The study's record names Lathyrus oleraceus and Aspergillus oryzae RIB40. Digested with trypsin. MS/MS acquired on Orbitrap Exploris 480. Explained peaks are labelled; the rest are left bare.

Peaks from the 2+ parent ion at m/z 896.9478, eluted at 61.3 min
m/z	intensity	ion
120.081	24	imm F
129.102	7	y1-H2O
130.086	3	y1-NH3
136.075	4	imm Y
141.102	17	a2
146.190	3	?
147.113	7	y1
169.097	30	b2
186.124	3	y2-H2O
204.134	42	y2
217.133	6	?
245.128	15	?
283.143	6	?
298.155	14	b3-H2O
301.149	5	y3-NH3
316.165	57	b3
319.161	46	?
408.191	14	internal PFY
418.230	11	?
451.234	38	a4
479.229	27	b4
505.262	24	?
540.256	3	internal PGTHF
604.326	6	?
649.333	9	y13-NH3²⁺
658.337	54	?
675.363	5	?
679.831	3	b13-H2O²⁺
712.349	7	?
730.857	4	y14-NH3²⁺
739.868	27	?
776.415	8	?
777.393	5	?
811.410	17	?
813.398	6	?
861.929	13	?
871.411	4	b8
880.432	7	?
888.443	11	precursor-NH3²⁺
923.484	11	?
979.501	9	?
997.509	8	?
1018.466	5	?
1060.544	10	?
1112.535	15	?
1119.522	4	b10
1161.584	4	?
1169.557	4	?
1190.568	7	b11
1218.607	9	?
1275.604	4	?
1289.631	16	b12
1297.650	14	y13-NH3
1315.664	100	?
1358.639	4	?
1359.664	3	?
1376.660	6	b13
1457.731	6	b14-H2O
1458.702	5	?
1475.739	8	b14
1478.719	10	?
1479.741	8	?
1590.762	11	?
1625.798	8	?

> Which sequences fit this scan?
APFYPGTHFTAVSVNGK
Confidence: 99%

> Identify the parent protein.
SspA (sspA, C5H8J4, Aspergillus oryzae), residues 256 to 272.

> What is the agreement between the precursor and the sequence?
The theoretical value, m/z 896.9545, yields a relative error of -7.5 ppm.

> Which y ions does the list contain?
y1 and y2.